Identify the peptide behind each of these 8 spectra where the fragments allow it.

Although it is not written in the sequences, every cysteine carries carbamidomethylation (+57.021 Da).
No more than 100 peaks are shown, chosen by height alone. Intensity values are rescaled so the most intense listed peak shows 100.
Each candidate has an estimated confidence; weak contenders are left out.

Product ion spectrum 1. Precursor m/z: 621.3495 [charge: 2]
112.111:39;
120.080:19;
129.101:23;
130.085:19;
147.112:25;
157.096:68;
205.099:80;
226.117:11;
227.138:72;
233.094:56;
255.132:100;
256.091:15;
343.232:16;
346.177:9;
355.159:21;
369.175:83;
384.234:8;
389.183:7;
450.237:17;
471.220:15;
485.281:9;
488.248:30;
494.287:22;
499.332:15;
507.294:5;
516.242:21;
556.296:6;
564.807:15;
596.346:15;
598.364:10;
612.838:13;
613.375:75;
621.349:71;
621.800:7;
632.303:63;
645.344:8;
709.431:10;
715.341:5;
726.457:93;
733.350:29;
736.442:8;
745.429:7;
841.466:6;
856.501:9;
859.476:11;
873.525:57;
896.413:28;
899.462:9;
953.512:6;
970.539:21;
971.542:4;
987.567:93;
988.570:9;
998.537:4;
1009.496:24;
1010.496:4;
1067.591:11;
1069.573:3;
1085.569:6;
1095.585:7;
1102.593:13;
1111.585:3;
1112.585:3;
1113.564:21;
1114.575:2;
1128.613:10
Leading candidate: (+26)-LDNFINRPVK
Estimated probability: 85%
Fragment matches: b2 at 255.132 | y6 at 726.457 | y8 at 987.567 | b3 at 369.175 | y5 at 613.375 | a2 at 227.138 | precursor++ at 621.349 | y7 at 873.525 | a1 at 112.111 | a4 at 488.248 | y1 at 147.112 | y1-H2O at 129.101 | y8++ at 494.287 | b4 at 516.242 | y8-NH3 at 970.539 | immonium F at 120.080 | y1-NH3 at 130.085 | b7++ at 450.237 | y3 at 343.232 | y4 at 499.332 | y5-NH3 at 596.346 | y9 at 1102.593 | precursor-NH3++ at 612.838 | a9 at 1067.591 | y6-NH3 at 709.431 | y8 isotope at 988.570 | b7 at 899.462 | y7-NH3 at 856.501 | internal INR at 384.234 | b9 at 1095.585 | y9-NH3 at 1085.569 | y8-NH3 isotope at 971.542

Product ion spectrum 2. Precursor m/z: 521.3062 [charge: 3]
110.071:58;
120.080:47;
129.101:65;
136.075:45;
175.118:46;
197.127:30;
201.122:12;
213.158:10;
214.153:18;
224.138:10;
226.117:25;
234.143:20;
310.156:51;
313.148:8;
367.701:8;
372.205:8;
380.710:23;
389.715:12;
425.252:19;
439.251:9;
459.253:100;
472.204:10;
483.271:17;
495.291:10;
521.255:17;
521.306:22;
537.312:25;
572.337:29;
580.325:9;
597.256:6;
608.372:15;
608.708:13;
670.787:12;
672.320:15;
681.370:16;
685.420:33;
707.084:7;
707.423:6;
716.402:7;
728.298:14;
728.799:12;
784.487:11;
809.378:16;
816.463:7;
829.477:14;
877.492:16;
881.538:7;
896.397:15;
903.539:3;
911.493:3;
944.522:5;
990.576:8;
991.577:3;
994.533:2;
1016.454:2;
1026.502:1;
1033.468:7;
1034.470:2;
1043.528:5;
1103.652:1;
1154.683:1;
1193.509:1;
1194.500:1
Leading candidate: K(bio)KPTPVLLPQSK
Estimated probability: 50%
Next best: KK(bio)PTPVLLPQSK, 35%
Fragment matches, taking the likeliest candidate: y4 at 459.253 | y1-H2O at 129.101 | y6 at 685.420 | y5 at 572.337 | b5-H2O++ at 380.710 | precursor+++ at 521.306 | y2 at 234.143 | b2 at 483.271 | b6 at 877.492 | b4 at 681.370 | b5++ at 389.715 | y7 at 784.487 | b6++ at 439.251 | b3 at 580.325 | b7 at 990.576 | internal PQS at 313.148 | y8 at 881.538 | b7 isotope at 991.577 | b8 at 1103.652

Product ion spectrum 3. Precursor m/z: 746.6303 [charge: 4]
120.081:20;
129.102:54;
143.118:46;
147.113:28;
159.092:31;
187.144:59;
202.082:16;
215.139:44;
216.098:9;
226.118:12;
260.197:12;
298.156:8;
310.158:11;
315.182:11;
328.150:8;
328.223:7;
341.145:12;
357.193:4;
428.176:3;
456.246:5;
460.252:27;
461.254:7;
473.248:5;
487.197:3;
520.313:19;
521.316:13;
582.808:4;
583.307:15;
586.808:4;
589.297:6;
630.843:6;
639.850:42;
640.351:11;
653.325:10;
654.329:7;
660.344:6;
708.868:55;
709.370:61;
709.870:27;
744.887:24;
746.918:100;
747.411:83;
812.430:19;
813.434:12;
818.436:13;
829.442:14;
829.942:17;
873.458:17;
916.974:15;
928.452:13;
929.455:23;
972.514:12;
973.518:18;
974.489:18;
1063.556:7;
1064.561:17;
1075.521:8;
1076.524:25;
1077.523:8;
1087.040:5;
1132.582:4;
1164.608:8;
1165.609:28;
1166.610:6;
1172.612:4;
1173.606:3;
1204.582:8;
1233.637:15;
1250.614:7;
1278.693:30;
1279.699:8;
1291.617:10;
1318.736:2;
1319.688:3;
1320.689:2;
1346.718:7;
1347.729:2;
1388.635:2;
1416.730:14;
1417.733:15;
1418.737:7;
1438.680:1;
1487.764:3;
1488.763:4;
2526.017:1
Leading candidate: GIWKPETPQDSSGLAPFK(bio)TKEPSTR
Estimated probability: 40%
Fragment matches: y10++ isotope at 709.370 | y10++ at 708.868 | a2 at 143.118 | immonium W at 159.092 | y4 at 460.252 | y10++ 2nd isotope at 709.870 | immonium F at 120.081 | b7 at 812.430 | y13++ isotope at 829.942 | y10 isotope at 1417.733 | y10 at 1416.730 | y13++ at 829.442 | y7 at 818.436 | b7 isotope at 813.434 | internal PQD at 341.145 | internal PET at 328.150 | y4 isotope at 461.254 | y10 2nd isotope at 1418.737 | y5 at 589.297 | y9++ at 660.344 | internal KPET at 456.246 | y8++ at 586.808 | b3 at 357.193 | y11 isotope at 1488.763 | y8 at 1172.612 | internal PQDS at 428.176 | y8 isotope at 1173.606 | y11 at 1487.764 | y9 at 1319.688 | y9 isotope at 1320.689

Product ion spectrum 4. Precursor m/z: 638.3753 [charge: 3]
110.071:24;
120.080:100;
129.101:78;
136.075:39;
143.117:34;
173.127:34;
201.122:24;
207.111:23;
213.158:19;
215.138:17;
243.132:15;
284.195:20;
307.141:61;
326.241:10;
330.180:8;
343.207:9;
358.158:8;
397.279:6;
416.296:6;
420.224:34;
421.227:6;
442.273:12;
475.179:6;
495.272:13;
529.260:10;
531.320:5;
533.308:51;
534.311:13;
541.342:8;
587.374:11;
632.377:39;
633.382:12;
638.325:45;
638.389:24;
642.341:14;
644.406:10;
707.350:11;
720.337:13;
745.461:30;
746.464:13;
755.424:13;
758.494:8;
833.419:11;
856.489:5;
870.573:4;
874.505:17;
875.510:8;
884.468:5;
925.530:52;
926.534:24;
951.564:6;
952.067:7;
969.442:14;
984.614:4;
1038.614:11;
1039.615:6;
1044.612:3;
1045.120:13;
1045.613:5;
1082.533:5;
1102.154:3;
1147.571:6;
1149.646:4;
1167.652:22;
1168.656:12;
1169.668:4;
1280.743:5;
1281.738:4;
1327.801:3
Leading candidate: GLLLKGDLDLELVLLCK via the M+1 peak
Estimated probability: 99%
Fragment matches: y1-H2O at 129.101 | y2 at 307.141 | b9 at 925.530 | y4 at 533.308 | y5 at 632.377 | y3 at 420.224 | a2 at 143.117 | y6 at 745.461 | b9 isotope at 926.534 | b11 at 1167.652 | b3 at 284.195 | y7 at 874.505 | y6 isotope at 746.464 | y4 isotope at 534.311 | y5 isotope at 633.382 | b11 isotope at 1168.656 | b10 at 1038.614 | internal LVL at 326.241 | internal DLE at 358.158 | y7 isotope at 875.510 | b10 isotope at 1039.615 | y3 isotope at 421.227 | b4 at 397.279 | b12 at 1280.743 | y7-H2O at 856.489 | b11-H2O at 1149.646 | b12 isotope at 1281.738 | b11 2nd isotope at 1169.668

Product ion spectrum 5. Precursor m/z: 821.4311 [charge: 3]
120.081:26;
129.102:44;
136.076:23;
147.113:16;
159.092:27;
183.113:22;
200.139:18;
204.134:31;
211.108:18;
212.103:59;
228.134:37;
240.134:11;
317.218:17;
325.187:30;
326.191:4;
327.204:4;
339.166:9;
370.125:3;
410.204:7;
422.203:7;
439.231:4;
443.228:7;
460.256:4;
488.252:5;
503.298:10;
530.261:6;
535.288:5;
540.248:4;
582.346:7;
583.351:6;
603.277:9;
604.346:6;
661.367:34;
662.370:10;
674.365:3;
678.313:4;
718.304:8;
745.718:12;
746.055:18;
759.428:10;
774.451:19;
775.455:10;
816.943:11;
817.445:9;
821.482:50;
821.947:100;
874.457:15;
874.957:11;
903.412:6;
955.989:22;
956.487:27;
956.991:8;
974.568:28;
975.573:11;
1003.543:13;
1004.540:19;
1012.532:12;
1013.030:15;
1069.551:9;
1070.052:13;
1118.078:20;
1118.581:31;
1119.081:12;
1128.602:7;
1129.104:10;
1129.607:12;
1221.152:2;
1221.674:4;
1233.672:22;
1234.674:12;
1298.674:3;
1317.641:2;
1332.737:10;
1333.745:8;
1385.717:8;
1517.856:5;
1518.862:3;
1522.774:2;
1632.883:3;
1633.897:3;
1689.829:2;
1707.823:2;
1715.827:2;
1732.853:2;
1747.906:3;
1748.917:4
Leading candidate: LNPNLYDN(deam)GKVCVSLLGTWIGK
Estimated probability: 99%
Fragment matches: internal NP at 212.103 | y1-H2O at 129.102 | b2 at 228.134 | y6 at 661.367 | y2 at 204.134 | y20++ isotope at 1118.581 | b3 at 325.187 | y9 at 974.568 | immonium W at 159.092 | y17++ isotope at 956.487 | immonium Y at 136.076 | y17++ at 955.989 | y11 at 1233.672 | y20++ at 1118.078 | y7 at 774.451 | y20+++ isotope at 746.055 | a2 at 200.139 | b2-NH3 at 211.108 | y3 at 317.218 | y1 at 147.113 | y18++ isotope at 1013.030 | y16++ at 874.457 | y19++ isotope at 1070.052 | y20++ 2nd isotope at 1119.081 | y11 isotope at 1234.674 | y20+++ at 745.718 | y18++ at 1012.532 | y15++ at 816.943 | y16++ isotope at 874.957 | y9 isotope at 975.573 | y4 at 503.298 | y12 at 1332.737 | y6 isotope at 662.370 | y14++ at 759.428 | y7 isotope at 775.455 | y15++ isotope at 817.445 | internal PNLYD at 603.277 | y19++ at 1069.551 | internal PNLYDN(deam) at 718.304 | y12 isotope at 1333.745 | y17++ 2nd isotope at 956.991 | b4-NH3 at 422.203 | y5 at 604.346 | b5-NH3 at 535.288 | internal PNLY at 488.252 | y14 at 1517.856 | b4 at 439.231 | b3 isotope at 326.191 | y16 isotope at 1748.917 | y15 isotope at 1633.897 | y14 isotope at 1518.862 | y16 at 1747.906 | y15 at 1632.883

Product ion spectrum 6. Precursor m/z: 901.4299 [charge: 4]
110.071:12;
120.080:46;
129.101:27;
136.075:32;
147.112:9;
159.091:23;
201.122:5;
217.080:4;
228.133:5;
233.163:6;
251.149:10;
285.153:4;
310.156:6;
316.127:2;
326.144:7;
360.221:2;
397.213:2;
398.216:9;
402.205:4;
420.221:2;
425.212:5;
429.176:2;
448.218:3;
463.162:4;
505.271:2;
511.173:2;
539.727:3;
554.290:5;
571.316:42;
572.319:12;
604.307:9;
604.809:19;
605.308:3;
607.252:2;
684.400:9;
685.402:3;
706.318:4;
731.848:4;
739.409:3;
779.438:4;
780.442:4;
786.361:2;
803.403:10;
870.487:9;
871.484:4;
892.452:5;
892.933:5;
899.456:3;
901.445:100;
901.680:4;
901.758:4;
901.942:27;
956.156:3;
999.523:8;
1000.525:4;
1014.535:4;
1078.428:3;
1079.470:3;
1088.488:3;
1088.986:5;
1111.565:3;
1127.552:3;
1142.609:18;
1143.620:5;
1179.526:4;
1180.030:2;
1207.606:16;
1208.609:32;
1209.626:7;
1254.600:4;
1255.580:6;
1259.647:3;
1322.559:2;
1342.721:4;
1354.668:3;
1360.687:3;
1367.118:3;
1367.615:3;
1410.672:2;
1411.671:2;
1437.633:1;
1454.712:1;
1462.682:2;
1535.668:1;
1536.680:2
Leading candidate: MSMKEVDEQMLNVQNKN(deam)SSYFVEWIPNNVK
Estimated probability: 25%
Next best: MSMKEVDEQMLN(deam)VQNKNSSYFVEWIPNNVK, 20%; MSMKEVDEQMLNVQN(deam)KNSSYFVEWIPNNVK, 20%; MSMKEVDEQMLNVQNKNSSYFVEWIPNNVK via the M+1 peak, 15%
Fragment matches, taking the likeliest candidate: immonium F at 120.080 | y5 at 571.316 | immonium Y at 136.075 | y1-H2O at 129.101 | immonium W at 159.091 | y5 isotope at 572.319 | y6 at 684.400 | y7 at 870.487 | y1 at 147.112 | y8 at 999.523 | internal PNN at 326.144 | b19-H2O++ at 1088.986 | internal LN at 228.133 | internal PNNV at 425.212 | y5-NH3 at 554.290 | y7 isotope at 871.484 | b20++ at 1179.526 | y8 isotope at 1000.525 | y21-NH3++ at 1254.600 | b6 at 706.318 | b9 at 1078.428 | b9++ at 539.727 | y6 isotope at 685.402 | b23++ at 1367.118 | b23++ isotope at 1367.615 | b11 at 1322.559 | b20++ isotope at 1180.030 | internal EW at 316.127 | y3 at 360.221 | b5 at 607.252 | b13 isotope at 1536.680 | b13 at 1535.668

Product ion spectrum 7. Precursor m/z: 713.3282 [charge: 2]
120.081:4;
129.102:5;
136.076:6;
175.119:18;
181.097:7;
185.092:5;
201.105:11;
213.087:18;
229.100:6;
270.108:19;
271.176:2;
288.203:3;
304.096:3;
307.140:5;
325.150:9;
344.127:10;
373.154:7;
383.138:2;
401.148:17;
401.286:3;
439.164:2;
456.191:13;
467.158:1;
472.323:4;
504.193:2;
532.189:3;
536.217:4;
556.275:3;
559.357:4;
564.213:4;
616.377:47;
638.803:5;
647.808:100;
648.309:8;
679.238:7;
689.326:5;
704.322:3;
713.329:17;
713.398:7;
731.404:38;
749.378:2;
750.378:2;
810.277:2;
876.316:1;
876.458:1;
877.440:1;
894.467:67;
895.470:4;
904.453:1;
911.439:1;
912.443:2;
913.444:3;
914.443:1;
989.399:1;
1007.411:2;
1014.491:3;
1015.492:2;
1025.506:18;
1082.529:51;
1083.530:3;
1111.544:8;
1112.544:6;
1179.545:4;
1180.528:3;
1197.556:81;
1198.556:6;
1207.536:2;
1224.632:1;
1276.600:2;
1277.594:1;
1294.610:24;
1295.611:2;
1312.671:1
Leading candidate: MPN(deam)GMYDGSALIR
Estimated probability: 99%
Fragment matches: y12++ at 647.808 | y11 at 1197.556 | y8 at 894.467 | y10 at 1082.529 | y6 at 616.377 | y7 at 731.404 | y12 at 1294.610 | internal PN(deam)G at 270.108 | internal PN(deam) at 213.087 | y9 at 1025.506 | y1 at 175.119 | precursor++ at 713.329 | b4 at 401.148 | a2 at 201.105 | b3 at 344.127 | y12++ isotope at 648.309 | a4 at 373.154 | internal PN(deam)GMYD at 679.238 | immonium Y at 136.076 | y11 isotope at 1198.556 | b2 at 229.100 | internal PN(deam)-CO at 185.092 | y12-H2O++ at 638.803 | y8 isotope at 895.470 | y11-H2O at 1179.545 | y5 at 559.357 | internal PN(deam)GMY at 564.213 | y4 at 472.323 | y10 isotope at 1083.530 | internal N(deam)GM at 304.096 | y2 at 288.203 | precursor-H2O++ at 704.322 | b5 at 532.189 | y3 at 401.286 | y11-NH3 at 1180.528 | y12-H2O at 1276.600 | a5 at 504.193 | y2-NH3 at 271.176 | y12 isotope at 1295.611 | b4-H2O at 383.138 | b7 at 810.277 | y8-H2O at 876.458 | y8-NH3 at 877.440 | internal N(deam)GMY at 467.158 | y12-H2O isotope at 1277.594

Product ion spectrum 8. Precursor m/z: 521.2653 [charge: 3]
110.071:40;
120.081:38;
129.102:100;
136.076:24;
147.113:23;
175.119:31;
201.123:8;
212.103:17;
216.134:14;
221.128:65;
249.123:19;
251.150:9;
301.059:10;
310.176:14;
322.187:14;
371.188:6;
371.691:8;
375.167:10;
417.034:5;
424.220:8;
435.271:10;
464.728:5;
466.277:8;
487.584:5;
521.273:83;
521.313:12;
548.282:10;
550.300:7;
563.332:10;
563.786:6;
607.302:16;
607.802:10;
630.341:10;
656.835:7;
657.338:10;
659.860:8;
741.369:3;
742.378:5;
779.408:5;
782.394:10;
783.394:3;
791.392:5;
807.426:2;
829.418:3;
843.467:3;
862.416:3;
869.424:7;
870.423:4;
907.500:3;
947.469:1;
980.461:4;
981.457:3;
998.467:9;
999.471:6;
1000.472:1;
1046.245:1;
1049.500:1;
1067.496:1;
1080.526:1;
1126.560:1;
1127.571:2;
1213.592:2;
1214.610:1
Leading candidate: TFVSKESPHWQSK via the M+1 peak
Estimated probability: 99%
Fragment matches: y1-H2O at 129.102 | a2 at 221.128 | immonium H at 110.071 | immonium F at 120.081 | y1 at 147.113 | b2 at 249.123 | y10++ at 607.302 | y2-H2O at 216.134 | y10++ isotope at 607.802 | y6 at 782.394 | y4 at 548.282 | y11++ isotope at 657.338 | y8 at 998.467 | y11++ at 656.835 | y7 at 869.424 | y9++ at 563.786 | y8 isotope at 999.471 | y7 isotope at 870.423 | y8-H2O at 980.461 | y8-H2O isotope at 981.457 | y6 isotope at 783.394 | y9 isotope at 1127.571 | y10 at 1213.592 | y8 2nd isotope at 1000.472 | y9 at 1126.560

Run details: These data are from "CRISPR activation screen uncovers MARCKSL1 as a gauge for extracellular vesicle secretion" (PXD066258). This one is from Homo sapiens. The proteins underwent trypsin digestion. Fragmentation: HCD.